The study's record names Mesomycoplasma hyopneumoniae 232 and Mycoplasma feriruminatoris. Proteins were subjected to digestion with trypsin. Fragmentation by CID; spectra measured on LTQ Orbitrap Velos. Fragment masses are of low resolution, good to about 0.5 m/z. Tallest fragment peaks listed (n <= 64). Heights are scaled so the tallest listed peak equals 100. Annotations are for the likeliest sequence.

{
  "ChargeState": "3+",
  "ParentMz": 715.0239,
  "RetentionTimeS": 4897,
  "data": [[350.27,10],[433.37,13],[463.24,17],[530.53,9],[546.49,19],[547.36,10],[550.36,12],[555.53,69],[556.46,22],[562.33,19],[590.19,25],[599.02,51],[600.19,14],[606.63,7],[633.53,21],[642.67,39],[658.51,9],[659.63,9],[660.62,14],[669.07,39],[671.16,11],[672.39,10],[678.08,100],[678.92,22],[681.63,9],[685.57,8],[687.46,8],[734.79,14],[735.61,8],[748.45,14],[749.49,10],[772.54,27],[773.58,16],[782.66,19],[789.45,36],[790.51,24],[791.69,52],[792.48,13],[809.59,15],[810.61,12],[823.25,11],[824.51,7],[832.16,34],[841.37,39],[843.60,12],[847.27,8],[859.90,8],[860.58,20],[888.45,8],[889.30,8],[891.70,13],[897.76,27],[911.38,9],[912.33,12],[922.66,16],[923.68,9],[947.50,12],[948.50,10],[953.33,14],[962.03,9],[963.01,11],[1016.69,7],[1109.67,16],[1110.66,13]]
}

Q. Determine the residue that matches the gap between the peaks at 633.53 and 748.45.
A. The match is aspartate (D): gap 114.92, residue mass 115.03.

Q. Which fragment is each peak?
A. 678.08 y13^2, 555.53 y10^2, 791.69 y15^2, 599.02 y11^2, 841.37 y16^2, 642.67 y12^2, 669.07 y13-H2O^2, 789.45 b7, 832.16 y16-H2O^2, 772.54 b7-NH3, 897.76 y17^2, 633.53 y6, 860.58 b8, 562.33 b5, 546.49 y5, 463.24 b4, 773.58 b7-NH3 isotope, 1109.67 y10, 734.79 y14^2, 748.45 y7, 433.37 y4, 891.70 b17^2, 1110.66 y10 isotope, 947.50 b9, 843.60 b8-NH3, 350.27 b3, 658.51 b6-H2O, 911.38 y8, 962.03 y18^2, 888.45 y17-H2O^2, 847.27 b16-H2O^2, 1016.69 b10-H2O

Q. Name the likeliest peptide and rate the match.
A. GYEIVNLASSPTYDSLASQK [0.99]

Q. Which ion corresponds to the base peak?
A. m/z: 678.08 | Ion: y13^2 | Description: the last 13 residues (ASSPTYDSLASQK), charge 2+